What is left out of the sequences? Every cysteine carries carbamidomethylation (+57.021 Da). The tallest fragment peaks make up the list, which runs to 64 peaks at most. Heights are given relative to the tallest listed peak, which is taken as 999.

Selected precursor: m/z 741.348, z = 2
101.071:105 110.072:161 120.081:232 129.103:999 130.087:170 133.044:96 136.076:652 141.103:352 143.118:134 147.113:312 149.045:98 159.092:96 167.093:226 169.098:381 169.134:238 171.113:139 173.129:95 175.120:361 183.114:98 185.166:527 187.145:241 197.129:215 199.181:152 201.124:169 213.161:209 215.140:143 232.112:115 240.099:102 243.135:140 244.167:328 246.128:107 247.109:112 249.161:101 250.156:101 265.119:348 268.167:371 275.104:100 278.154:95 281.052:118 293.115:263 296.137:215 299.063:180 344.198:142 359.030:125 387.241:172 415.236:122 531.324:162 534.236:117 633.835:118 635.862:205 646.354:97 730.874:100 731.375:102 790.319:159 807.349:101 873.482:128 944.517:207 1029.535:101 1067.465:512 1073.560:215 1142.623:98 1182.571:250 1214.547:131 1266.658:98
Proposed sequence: APVFPYYNHDMK [0.99]
Modified residues: none | Chemical formula: C70H96N16O18S | Measured neutral mass: 1480.681 Da | Stretches of unproven order: A1-P2, P5-Y6, Y7-D10
Fragment assignments: y1-H2O 129.10 | imm Y 136.08 | y8 1067.47 | b2 169.10 | b3 268.17 | a2 141.10 | y1 147.11 | imm F 120.08 | a4 387.24 | y1-NH3 130.09 | imm H 110.07 | y6-NH3 790.32 | int. PVF 344.20 | b4 415.24 | y8 2+ 534.24 | y6 807.35 | b3-H2O 250.16 | y2 278.15

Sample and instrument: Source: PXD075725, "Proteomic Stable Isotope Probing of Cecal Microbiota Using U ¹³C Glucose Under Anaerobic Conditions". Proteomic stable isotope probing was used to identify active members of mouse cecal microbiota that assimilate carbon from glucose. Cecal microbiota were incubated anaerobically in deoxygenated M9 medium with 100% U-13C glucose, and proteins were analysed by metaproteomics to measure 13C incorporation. Experimental condition: organism: mouse cecal microbiota; treatment: 100% U-13C glucose labelling; medium: deoxygenated M9 medium with 0.3 g/L sodium thioglycolate; setting: anaerobic incubation. The protease here was trypsin. Acquired on Orbitrap Fusion Lumos with HCD.